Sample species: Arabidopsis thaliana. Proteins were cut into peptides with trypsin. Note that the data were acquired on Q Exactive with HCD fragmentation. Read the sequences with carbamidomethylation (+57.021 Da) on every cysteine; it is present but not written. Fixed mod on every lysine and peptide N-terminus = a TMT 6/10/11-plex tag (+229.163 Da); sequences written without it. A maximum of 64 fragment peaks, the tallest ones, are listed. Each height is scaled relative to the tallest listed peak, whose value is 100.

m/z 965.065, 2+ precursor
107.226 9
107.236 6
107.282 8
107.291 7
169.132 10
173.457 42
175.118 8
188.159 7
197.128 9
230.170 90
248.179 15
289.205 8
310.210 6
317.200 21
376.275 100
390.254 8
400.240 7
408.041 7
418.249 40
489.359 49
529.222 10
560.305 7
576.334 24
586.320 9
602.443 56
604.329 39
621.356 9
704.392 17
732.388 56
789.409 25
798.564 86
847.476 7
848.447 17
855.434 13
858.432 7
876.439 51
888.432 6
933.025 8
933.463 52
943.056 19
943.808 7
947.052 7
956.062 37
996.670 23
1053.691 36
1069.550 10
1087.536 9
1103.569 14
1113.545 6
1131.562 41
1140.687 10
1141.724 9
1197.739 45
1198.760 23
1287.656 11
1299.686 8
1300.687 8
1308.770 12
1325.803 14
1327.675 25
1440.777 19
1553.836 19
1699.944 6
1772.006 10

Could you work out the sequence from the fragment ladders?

The precursor at m/z 965.065, charge 2+, has a neutral mass of 1928.115 Da.

Start at 19.018 (water plus a proton) and follow the y series from the C-terminus:
y1 376.275: +357.257 = K(+229.16)
y2 489.359: +113.084 = L/I
y3 602.443: +113.084 = L/I
y5 798.564: +196.121 = a gap that fits P + V (order open)
y7 996.670: +198.106 = a gap that fits P + T (order open)
y8 1053.691: +57.021 = G
y10 1197.739: +144.048 = a gap that fits G + S (order open)
y11 1325.803: +128.064 = Q
The gap from the last y ion to the whole peptide (MH+) is 603.32, which corresponds to a gap, left open

In the b series, reading runs from the N-terminus and begins at a proton (1.007):
b1 317.200: +316.193 = S with the terminal +229.16
b2 418.249: +101.049 = T
b3 604.329: +186.080 = W
b4 732.388: +128.059 = Q
b5 789.409: +57.021 = G
b6 876.439: +87.030 = S
b7 933.463: +57.024 = G
b9 1131.562: +198.099 = a gap that fits P + T (order open)
b11 1327.675: +196.113 = a gap that fits P + V (order open)
b12 1440.777: +113.102 = L/I
Between the last b ion and the whole peptide (MH+ - H2O): 470.34 = a gap that fits K(+229.16) + L/I (order open)

Putting the steps together: STWQGSG<gap 198.099><gap 196.113>LLK. This is not a full sequence. L = Leu or Ile.

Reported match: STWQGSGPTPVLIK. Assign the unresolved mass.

PT accounts for the 198.099 gap (calc. 198.100).
PV accounts for the 196.113 gap (calc. 196.121).
Peptide mass: 1928.114 Da (calculated).

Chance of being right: 0.99
Fragment ions: 376.275 y1 | 230.170 tag ion | 798.564 y5 | 732.388 b4 | 602.443 y3 | 933.463 b7 | 876.439 b6 | 489.359 y2 | 1197.739 y10 | 1131.562 b9 | 418.249 b2 | 604.329 b3 | 956.062 precursor-H2O 2+ | 1053.691 y8 | 789.409 b5 | 1327.675 b11 | 576.334 a3 | 996.670 y7 | 317.200 b1 | 1440.777 b12 | 1553.836 b13 | 848.447 a6 | 704.392 a4 | 1103.569 a9 | 1325.803 y11 | 1308.770 y11-NH3 | 169.132 internal PV-CO | 586.320 b3-H2O | 197.128 internal PV | 1300.687 a11 iso1 | 289.205 a1 | 390.254 a2 | 1299.686 a11 | 400.240 b2-H2O | 858.432 b6-H2O | 310.210 internal PVL | 1113.545 b9-H2O